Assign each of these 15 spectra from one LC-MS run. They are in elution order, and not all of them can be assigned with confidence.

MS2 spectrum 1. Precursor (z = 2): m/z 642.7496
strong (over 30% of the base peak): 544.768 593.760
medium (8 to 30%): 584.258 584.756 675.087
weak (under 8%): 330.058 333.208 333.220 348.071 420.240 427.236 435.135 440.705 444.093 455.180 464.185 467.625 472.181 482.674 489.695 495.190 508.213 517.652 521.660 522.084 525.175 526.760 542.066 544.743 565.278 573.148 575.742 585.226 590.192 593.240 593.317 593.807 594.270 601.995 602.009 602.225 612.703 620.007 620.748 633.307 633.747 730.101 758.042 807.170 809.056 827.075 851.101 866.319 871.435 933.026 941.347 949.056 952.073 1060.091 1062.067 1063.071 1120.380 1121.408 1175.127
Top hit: RESAS[Phospho]S[Phospho]SSSVK - 15%; or RES[Phospho]AS[Phospho]SSSSVK - 10%; or RES[Phospho]ASSS[Phospho]SSVK - 10%; or RES[Phospho]ASS[Phospho]SSSVK - 10%
Identified fragments (best match): [(333.208, "y3"), (420.240, "y4"), (593.760, "parent-H3PO4++"), (633.747, "parent-H2O++"), (941.347, "b9-H3PO4"), (1120.380, "b10-H2O")]

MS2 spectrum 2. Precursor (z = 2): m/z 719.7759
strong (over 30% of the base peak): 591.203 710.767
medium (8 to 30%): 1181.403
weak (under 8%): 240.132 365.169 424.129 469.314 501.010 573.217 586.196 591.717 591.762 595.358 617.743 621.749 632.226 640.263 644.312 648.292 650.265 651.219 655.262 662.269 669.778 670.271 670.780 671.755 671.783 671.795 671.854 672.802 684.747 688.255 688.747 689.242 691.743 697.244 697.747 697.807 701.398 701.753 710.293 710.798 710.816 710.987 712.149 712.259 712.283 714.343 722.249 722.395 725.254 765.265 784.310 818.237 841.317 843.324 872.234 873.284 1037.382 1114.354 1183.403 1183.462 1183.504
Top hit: EKPY[Phospho]TC[Carbamidomethyl]SEC[Carbamidomethyl]GK - 90%
Modified residues: phosphorylation on Y4, carbamidomethylation on C6 and carbamidomethylation on C9
Molecular formula: C55H88N15O24PS2
Identified fragments: [(240.132, "b2-H2O"), (591.203, "y9++"), (655.262, "y10++"), (670.780, "parent-H3PO4++"), (710.767, "parent-H2O++"), (722.249, "y6-H2O"), (841.317, "y7"), (1181.403, "y9")]

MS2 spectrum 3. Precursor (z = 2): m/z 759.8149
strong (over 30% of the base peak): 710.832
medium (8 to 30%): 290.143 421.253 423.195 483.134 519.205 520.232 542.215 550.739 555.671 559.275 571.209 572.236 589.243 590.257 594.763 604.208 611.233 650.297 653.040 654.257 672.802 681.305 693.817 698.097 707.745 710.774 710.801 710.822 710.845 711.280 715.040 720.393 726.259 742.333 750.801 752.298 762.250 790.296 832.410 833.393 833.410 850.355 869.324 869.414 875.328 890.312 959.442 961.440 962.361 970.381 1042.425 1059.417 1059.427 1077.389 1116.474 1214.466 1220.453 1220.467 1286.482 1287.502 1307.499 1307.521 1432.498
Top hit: SEDKES[Phospho]LTEDASK - 90%
Modified residues: phosphorylation on S6
Molecular formula: C57H96N15O31P
From protein: Fanconi anemia group D2 protein (FANCD2, Q9BXW9)
Identified fragments: [(589.243, "b5"), (650.297, "y6"), (710.822, "parent-H3PO4++"), (750.801, "parent-H2O++"), (832.410, "y8-H3PO4"), (869.324, "b7"), (961.440, "y9-H3PO4"), (970.381, "b8"), (1059.427, "y9"), (1116.474, "b10-H3PO4"), (1214.466, "b10")]

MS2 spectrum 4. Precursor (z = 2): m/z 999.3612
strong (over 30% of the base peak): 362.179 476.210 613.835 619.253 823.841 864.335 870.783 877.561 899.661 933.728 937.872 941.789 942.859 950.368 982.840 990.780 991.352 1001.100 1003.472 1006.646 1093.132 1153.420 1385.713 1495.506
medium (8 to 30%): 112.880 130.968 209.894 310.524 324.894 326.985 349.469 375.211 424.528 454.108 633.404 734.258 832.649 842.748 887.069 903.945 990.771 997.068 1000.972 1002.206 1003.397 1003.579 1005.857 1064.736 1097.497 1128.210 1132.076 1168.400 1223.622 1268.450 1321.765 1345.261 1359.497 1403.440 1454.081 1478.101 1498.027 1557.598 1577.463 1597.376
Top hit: YY[Phospho]SHVDYRDY[Phospho]DEGR - 25%; or YY[Phospho]SHVDY[Phospho]RDYDEGR - 10%; or YYS[Phospho]HVDYRDY[Phospho]DEGR - 5%; or Y[Phospho]YSHVDYRDY[Phospho]DEGR - 5%
Identified fragments (best match): [(476.210, "y4"), (950.368, "parent-H3PO4++"), (1153.420, "y8"), (1268.450, "y9")]

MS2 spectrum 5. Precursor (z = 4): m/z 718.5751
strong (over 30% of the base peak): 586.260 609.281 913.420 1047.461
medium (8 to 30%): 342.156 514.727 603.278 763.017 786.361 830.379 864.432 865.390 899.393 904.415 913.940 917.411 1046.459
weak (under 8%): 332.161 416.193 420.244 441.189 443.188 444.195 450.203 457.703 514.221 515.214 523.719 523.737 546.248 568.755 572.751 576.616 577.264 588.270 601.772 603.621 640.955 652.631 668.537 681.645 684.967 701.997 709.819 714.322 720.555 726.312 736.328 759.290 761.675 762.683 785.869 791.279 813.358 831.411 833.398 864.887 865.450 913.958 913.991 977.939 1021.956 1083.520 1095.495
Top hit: RGEGDAPFSEPGTTSTQRPSS[Phospho]PETATK - 55%; or RGEGDAPFSEPGTTSTQRPS[Phospho]SPETATK - 10%; or RGEGDAPFSEPGTTSTQRPSSPET[Phospho]ATK - 5%; or RGEGDAPFSEPGTTSTQRPSSPETAT[Phospho]K - 5%
Identified fragments (best match): [(332.161, "int(PFS)"), (342.156, "b7++"), (420.244, "y4"), (450.203, "b9-H2O++"), (514.727, "b10-H2O++"), (515.214, "b5"), (523.737, "b10++"), (568.755, "y10-NH3++"), (577.264, "y10++"), (586.260, "b6"), (609.281, "y17+++"), (714.322, "parent-NH3++++"), (736.328, "b15-H2O++"), (762.683, "y21+++"), (763.017, "y21+++ iso1"), (785.869, "y14++"), (786.361, "y22+++"), (813.358, "b8-NH3"), (830.379, "b8"), (864.432, "y17-H3PO4++"), (864.887, "y16++"), (865.390, "y16++ iso1"), (899.393, "b9-H2O"), (904.415, "y17-H2O++"), (913.420, "y17++"), (917.411, "b9"), (977.939, "y18++"), (1046.459, "b10"), (1047.461, "b10 iso1")]

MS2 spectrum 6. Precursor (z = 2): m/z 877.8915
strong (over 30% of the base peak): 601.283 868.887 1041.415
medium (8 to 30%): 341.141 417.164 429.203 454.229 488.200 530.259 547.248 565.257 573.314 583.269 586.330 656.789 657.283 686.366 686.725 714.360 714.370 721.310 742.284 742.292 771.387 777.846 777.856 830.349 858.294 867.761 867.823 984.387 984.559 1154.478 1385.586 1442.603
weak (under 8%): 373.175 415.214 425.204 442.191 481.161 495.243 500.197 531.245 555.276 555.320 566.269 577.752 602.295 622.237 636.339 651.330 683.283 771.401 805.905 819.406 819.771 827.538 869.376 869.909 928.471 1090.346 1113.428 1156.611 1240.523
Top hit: EAIESAIGGNAY[Phospho]QHSK - 85%
Modified residues: phosphorylation on Y12
Molecular formula: C71H112N21O29P
From protein: Dynein light chain Tctex-type 1 (DYNLT1, P63172)
Identified fragments: [(425.204, "b4-H2O"), (577.752, "y10++"), (583.269, "b6-H2O"), (601.283, "b6"), (656.789, "y12++"), (714.370, "b7"), (721.310, "y13++"), (742.292, "y5"), (771.387, "b8"), (777.846, "y14++"), (868.887, "parent-H2O++"), (869.376, "parent-NH3++"), (984.387, "y8"), (1041.415, "y9")]

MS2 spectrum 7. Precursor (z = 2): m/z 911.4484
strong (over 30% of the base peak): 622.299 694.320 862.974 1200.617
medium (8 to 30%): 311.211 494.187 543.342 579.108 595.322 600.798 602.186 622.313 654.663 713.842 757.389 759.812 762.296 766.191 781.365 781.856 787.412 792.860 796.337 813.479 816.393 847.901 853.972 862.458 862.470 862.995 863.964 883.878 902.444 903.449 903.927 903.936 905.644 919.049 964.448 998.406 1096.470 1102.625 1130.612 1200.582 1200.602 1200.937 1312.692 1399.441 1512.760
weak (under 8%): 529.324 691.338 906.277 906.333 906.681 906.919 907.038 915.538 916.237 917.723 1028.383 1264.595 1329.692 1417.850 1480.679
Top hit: KT[Phospho]PSKPPAQLSPS[Phospho]VPK - 55%; or KTPS[Phospho]KPPAQLSPS[Phospho]VPK - 15%; or KT[Phospho]PSKPPAQLS[Phospho]PSVPK - 10%
From protein: DNA repair protein XRCC1 (XRCC1, P18887)
Identified fragments (best match): [(600.798, "y11++"), (622.299, "b5"), (691.338, "b13-H3PO4++"), (694.320, "y6"), (781.365, "b14-NH3++"), (816.393, "b7"), (862.458, "parent-H3PO4++"), (902.444, "parent-H2O++"), (1102.625, "y11-H3PO4"), (1200.602, "y11"), (1312.692, "b12"), (1512.760, "y14")]

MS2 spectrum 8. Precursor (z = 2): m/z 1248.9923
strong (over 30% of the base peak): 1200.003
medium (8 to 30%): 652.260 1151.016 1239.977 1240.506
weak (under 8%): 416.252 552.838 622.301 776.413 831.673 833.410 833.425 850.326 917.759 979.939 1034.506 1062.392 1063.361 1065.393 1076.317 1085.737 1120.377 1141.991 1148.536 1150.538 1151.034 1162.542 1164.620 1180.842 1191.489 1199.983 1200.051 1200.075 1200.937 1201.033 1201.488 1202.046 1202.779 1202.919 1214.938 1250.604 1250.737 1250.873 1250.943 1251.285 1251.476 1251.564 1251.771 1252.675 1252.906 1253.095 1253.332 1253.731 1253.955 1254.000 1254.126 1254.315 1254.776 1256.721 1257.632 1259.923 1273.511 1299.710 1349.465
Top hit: RAS[Phospho]WAS[Phospho]ENGETDAEGTQMTPAK - 35%; or RAS[Phospho]WASENGET[Phospho]DAEGTQMTPAK - 25%
Identified fragments (best match): [(416.252, "y4"), (652.260, "b5"), (833.425, "y8"), (850.326, "b7-H3PO4"), (1148.536, "y11"), (1200.003, "parent-H3PO4++"), (1251.476, "b11-H3PO4"), (1349.465, "b11")]

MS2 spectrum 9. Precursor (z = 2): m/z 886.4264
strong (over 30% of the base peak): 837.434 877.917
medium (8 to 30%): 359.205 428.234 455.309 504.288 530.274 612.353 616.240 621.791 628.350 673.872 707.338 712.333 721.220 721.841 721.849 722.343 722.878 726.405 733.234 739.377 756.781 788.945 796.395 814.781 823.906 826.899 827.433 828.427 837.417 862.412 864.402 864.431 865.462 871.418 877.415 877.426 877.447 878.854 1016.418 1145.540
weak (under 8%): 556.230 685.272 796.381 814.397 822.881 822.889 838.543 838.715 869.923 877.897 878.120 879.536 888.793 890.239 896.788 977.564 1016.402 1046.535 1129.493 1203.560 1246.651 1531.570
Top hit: KTES[Phospho]PIKLS[Phospho]PATPSR - 85%
Modified residues: phosphorylation on S4 and phosphorylation on S9
Molecular formula: C70H124N20O29P2
From protein: ATPase MORC2 (MORC2, Q9Y6X9)
Identified fragments: [(359.205, "y3"), (628.350, "y6"), (707.338, "b12++"), (722.878, "y13-H3PO4++"), (837.434, "parent-H3PO4++"), (864.431, "b7"), (877.415, "parent-H2O++"), (877.917, "parent-NH3++"), (879.536, "b8-H3PO4"), (1046.535, "b9-H3PO4"), (1246.651, "y11")]

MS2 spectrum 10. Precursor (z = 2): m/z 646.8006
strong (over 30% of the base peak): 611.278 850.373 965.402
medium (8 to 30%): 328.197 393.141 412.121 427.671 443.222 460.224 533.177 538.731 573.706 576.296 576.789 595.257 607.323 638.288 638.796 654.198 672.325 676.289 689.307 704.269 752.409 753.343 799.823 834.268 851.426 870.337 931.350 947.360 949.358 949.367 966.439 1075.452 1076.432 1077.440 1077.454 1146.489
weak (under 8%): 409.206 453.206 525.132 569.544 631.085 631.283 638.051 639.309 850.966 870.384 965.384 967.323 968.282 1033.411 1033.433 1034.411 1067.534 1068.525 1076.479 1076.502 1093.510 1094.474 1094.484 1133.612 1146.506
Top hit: AKQDPSY[Phospho]YLK - 85%; or AKQDPSYY[Phospho]LK - 15%
Modified residues: phosphorylation on Y7
Molecular formula: C56H86N13O20P
From protein: RING-type E3 ubiquitin-protein ligase PPIL2 (PPIL2, Q13356)
Identified fragments (best match): [(328.197, "b3"), (443.222, "b4"), (611.278, "y9++"), (638.288, "parent-NH3++"), (704.269, "int(PSY[Phospho]YL)"), (850.373, "y6"), (870.337, "b7"), (965.402, "y7"), (1033.411, "b8"), (1034.411, "b8 iso1"), (1075.452, "y8-H2O"), (1076.432, "y8-NH3"), (1077.440, "y8-NH3 iso1"), (1146.489, "b9")]

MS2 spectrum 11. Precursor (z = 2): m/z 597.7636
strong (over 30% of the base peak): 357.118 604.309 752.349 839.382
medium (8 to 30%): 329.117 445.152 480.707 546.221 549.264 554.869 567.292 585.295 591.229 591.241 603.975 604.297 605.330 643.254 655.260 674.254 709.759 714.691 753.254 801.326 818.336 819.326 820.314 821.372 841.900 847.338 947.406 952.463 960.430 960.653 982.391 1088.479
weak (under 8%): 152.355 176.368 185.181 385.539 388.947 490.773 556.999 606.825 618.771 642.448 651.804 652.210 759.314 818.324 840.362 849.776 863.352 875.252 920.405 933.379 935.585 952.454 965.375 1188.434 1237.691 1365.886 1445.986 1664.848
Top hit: SFLY[Phospho]PGSSTR - 80%
Identified fragments: [(480.707, "y8++"), (591.229, "b4"), (604.309, "y6"), (847.338, "y7"), (960.430, "y8")]

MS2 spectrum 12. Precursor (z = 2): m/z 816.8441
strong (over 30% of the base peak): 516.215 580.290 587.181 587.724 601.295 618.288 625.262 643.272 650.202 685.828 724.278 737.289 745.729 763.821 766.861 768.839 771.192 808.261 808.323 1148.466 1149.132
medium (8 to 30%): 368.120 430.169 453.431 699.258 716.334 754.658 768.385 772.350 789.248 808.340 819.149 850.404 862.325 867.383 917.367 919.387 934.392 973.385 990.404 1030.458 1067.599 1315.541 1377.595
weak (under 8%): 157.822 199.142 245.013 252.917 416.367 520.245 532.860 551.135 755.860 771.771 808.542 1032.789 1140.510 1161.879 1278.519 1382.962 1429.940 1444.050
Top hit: WNENVQYLS[Phospho]EDR - 90%
Modified residues: phosphorylation on S9
Molecular formula: C67H98N19O27P
From protein: Origin recognition complex subunit 4 (ORC4, O43929)
Identified fragments: [(430.169, "b3"), (601.295, "y5-H3PO4"), (625.262, "b5-H2O"), (643.272, "b5"), (699.258, "y5"), (808.323, "parent-NH3++"), (862.325, "y6"), (917.367, "b7-NH3"), (934.392, "b7"), (973.385, "y7-NH3"), (990.404, "y7"), (1030.458, "b8-NH3"), (1315.541, "y10-NH3")]

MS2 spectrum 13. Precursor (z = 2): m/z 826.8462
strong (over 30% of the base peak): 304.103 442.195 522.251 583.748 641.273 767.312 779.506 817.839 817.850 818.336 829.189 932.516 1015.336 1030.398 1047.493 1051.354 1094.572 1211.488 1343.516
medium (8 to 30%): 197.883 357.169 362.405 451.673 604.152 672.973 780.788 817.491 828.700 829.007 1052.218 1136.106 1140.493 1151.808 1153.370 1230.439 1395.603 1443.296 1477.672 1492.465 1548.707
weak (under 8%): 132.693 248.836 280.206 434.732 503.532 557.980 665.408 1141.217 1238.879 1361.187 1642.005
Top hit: EQAVIPLTDS[Phospho]EY[Phospho]K - 35%; or EQAVIPLT[Phospho]DSEY[Phospho]K - 5%
Identified fragments (best match): [(817.839, "parent-H2O++"), (818.336, "parent-NH3++"), (1015.336, "y7"), (1395.603, "y11")]

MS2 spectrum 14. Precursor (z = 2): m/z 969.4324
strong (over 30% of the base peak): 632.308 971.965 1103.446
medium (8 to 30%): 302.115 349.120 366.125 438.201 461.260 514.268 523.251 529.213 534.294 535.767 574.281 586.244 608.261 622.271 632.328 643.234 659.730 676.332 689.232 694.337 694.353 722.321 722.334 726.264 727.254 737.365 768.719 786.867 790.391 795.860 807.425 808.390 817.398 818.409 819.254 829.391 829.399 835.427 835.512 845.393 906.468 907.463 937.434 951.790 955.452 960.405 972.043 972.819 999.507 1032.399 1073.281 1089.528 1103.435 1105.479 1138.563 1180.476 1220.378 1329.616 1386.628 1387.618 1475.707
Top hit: YSDVSGLLANY[Phospho]TDPQSK - 85%
Modified residues: phosphorylation on Y11
Molecular formula: C81H125N20O33P
From protein: INO80 complex subunit C (INO80C, Q6PI98)
Identified fragments: [(366.125, "b3"), (574.281, "y5"), (694.337, "a7"), (722.334, "b7"), (786.867, "y14++"), (807.425, "a8"), (817.398, "b8-H2O"), (835.427, "b8"), (906.468, "b9"), (907.463, "b9 iso1"), (1032.399, "y8"), (1103.446, "y9"), (1329.616, "y11"), (1386.628, "y12")]

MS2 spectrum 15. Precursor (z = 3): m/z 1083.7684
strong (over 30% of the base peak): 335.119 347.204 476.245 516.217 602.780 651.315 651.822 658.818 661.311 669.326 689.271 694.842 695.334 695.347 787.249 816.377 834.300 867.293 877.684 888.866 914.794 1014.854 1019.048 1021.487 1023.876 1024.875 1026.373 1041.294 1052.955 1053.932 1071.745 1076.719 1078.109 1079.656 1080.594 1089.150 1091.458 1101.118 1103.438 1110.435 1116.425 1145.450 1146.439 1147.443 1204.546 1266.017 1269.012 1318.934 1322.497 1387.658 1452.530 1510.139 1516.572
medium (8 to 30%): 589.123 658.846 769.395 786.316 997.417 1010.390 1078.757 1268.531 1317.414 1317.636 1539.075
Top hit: HLEPEPEEEIIAEDY[Phospho]DDDPVDY[Phospho]EATR - 90%
Modified residues: phosphorylation on Y15 and phosphorylation on Y22
Molecular formula: C133H195N31O60P2
From protein: Polyglutamine-binding protein 1 (PQBP1, O60828)
Identified fragments: [(347.204, "y3"), (476.245, "y4"), (658.818, "b11++"), (816.377, "b14++"), (834.300, "y6"), (867.293, "y13++"), (1014.854, "y16-H2O++"), (1023.876, "y16++"), (1110.435, "b18++"), (1145.450, "y9"), (1266.017, "b21++"), (1322.497, "y21++"), (1387.658, "b12")]

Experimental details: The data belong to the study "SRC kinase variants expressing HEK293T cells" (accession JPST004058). Source species: Homo sapiens. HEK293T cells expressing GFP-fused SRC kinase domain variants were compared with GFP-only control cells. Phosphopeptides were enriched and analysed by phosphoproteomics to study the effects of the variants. Sample conditions: strain: HEK293T; material: cell lysate; extract: TiO2 phosphopeptide enrichment. Peptides were generated by digestion with trypsin.